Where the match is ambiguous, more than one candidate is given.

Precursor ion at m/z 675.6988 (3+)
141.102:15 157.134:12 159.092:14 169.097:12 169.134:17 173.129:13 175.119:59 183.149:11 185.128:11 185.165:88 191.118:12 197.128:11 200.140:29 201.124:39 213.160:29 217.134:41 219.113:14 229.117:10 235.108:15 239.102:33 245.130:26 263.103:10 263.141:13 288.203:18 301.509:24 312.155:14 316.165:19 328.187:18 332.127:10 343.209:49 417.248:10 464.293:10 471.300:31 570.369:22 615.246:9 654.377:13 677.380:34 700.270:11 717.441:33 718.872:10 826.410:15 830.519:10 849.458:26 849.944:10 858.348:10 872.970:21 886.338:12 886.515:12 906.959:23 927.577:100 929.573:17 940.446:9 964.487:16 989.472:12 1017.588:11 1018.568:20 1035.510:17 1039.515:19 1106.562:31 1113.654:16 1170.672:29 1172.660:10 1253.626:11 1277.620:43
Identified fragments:
ion	m/z
y1	175.12
y3	343.21
y4	471.30
y5	570.37
y6	717.44
y7	830.52
y8	927.58
y8²⁺	464.29
y9	1113.65
y10	1170.67
y11²⁺	654.38
y15²⁺	849.46
y16²⁺	906.96
b2	213.16
b3	328.19
a2	185.17
internal PA-CO	141.10
internal PA	169.10
internal FA-CO	191.12
internal FA	219.11
internal DF-CO	235.11
internal DF	263.10
imm W	159.09
Possible peptides:
1) IVDFAGDHGWPLFVKPAR 0.99
Mods: none; Elemental formula: C97H141N25O23; Calculated mass: 2024.0632 Da; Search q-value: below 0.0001; Measured neutral mass: 2024.075 Da; Stretches of unproven order: I1-V2, F4-D7, P16-A17

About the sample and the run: organism=Streptomyces peucetius subsp. caesius. Peptides were produced with trypsin as the protease. Spectra from Q Exactive HF, fragmentation method HCD.